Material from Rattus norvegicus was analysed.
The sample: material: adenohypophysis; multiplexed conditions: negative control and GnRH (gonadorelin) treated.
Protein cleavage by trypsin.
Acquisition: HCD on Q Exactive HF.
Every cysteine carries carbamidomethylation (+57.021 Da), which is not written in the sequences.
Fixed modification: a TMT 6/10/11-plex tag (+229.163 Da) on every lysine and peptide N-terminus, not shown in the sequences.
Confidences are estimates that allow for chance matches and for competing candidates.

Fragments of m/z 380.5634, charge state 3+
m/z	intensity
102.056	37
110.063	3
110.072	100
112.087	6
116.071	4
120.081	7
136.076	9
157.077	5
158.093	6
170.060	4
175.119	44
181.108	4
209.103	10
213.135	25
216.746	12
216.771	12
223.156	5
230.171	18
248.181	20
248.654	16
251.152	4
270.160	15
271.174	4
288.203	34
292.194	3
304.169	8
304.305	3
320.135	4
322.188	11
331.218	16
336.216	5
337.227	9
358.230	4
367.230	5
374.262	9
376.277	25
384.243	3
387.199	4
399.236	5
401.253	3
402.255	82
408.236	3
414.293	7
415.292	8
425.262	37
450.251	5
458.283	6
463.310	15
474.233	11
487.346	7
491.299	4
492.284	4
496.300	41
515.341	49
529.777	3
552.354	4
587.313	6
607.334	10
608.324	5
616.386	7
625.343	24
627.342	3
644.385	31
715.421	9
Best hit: TALEAHIR (firm)
Mods: only the fixed ones
Precursor mass error: +1.9 ppm
Observed mass: 1138.668 Da
Interpreted peaks:
175.12 → y1+ +R
288.20 → y2+ +I
425.26 → y3+ +H
213.14 → y3++
496.30 → y4+ +A
248.65 → y4++
625.34 → y5+ +E
331.22 → b1+ +T
402.26 → b2+ +A
515.34 → b3+ +L
644.39 → b4+ +E
715.42 → b5+ +A
158.09 → y1-NH3+
271.17 → y2-NH3+
408.24 → y3-NH3+
607.33 → y5-H2O+
304.17 → y5-H2O++
384.24 → b2-H2O+
374.26 → a2+
487.35 → a3+
616.39 → a4+
181.11 → int. AH-CO
209.10 → int. AH
223.16 → int. HI-CO
251.15 → int. HI
322.19 → int. AHI
102.06 → imm(E)
110.07 → imm(H)
112.09 → imm(R-NH3)
230.17 → tag ion